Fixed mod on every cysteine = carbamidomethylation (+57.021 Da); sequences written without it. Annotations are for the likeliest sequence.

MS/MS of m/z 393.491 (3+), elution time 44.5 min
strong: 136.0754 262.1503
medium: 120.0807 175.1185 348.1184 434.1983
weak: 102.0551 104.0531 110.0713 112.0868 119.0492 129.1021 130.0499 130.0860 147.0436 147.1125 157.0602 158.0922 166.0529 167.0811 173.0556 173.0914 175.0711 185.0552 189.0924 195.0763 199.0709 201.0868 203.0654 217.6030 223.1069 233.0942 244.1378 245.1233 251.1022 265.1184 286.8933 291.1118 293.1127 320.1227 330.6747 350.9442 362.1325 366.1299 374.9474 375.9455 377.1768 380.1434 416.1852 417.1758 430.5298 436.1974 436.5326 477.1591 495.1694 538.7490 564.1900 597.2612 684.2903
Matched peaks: {"102.0551": "immonium E", "112.0868": "immonium R-NH3", "136.0754": "immonium Y", "158.0922": "y1-NH3", "173.0556": "internal-GN[+0.9840]", "175.0711": "a2", "175.1185": "y1", "185.0552": "b2-H2O", "189.0924": "y3(2+)", "203.0654": "b2", "217.6030": "y4(2+)", "223.1069": "internal-SY-CO", "244.1378": "y2-H2O", "245.1233": "y2-NH3", "251.1022": "internal-SY", "262.1503": "y2", "265.1184": "internal-YE-CO", "293.1127": "internal-YE", "348.1184": "b3-H2O", "362.1325": "internal-SYE-H2O", "366.1299": "b3", "377.1768": "y3", "380.1434": "internal-SYE", "416.1852": "y4-H2O", "417.1758": "y4-NH3", "434.1983": "y4", "477.1591": "b4-H2O", "495.1694": "b4", "564.1900": "b5-H2O", "597.2612": "y5", "684.2903": "y6"}
Peptide candidates:
1. DSYESYGN[+0.9840]SR, probability 99%
PTMs: deamidation on N8
Theoretical neutral mass: 1177.4524 Da
Intensity explained: 78%
Backbone bonds with an ion: 8 of 9
Stretches of unproven order: D1-S2

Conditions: Sample source (organism): Homo sapiens. Conditions of this sample: material: colorectal tissue, microdissected cells (FFPE); clinical group: adenoma. The proteins were cleaved with trypsin. Fragmentation mode: HCD.